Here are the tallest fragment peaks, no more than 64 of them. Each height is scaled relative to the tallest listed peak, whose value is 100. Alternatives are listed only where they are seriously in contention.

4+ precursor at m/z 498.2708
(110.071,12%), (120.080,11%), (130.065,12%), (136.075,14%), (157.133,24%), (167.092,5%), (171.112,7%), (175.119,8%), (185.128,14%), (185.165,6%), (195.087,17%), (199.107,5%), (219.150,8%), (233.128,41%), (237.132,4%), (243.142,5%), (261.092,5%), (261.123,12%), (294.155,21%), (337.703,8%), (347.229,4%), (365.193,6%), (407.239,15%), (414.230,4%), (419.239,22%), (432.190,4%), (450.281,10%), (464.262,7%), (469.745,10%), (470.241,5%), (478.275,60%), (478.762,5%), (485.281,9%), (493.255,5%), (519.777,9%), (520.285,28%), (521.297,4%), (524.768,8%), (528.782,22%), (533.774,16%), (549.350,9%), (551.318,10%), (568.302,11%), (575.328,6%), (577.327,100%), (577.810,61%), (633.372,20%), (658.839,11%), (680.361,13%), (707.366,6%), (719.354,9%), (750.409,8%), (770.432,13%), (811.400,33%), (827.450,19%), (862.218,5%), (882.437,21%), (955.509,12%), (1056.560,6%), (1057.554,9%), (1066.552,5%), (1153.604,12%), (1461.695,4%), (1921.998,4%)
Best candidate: GHVLAVPYPTQGHITPFR, probability 0.99
Modified residues: none
Molecular formula: C93H140N26O23
Calculated mass: 1989.0585 Da
Precursor mass error: -2.2 ppm
Explained intensity: 55%
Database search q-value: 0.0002
Order not shown by the fragments: G1-H2, P16-F17
Matched peaks: b_5 (478.275); int. PY-28 (233.128); y_4 (520.285); int. LA-28 (157.133); y_9^2+ (528.782); y_3 (419.239); b_3 (294.155); y_5 (633.372); y_7 (827.450); b_2 (195.087); b_4 (407.239); int. LA (185.128); immonium Y (136.075); y_6 (770.432); y_8 (955.509); int. PY (261.123); y_10 (1153.604); immonium H (110.071); y_11^2+ (658.839); y_10-18^2+ (568.302); immonium F (120.080); y_8-17^2+ (469.745); a_5 (450.281); y_9-18^2+ (519.777); b_7^2+ (337.703); y_1 (175.119); int. AV (171.112); y_12^2+ (707.366); y_9 (1056.560); a_2 (167.092); int. PT (199.107); y_7^2+ (414.230); int. HV (237.132)

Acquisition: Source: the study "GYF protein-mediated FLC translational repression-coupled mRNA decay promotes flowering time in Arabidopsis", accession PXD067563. The sample originates from Arabidopsis thaliana. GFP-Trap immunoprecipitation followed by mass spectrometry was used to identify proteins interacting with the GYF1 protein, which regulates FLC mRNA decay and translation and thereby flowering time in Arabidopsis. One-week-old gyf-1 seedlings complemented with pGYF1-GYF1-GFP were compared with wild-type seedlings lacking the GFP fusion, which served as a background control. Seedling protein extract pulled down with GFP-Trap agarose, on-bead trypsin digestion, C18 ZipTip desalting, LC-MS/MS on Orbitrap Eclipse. The enzyme used for digestion was trypsin. Instrument: Orbitrap Eclipse, HCD.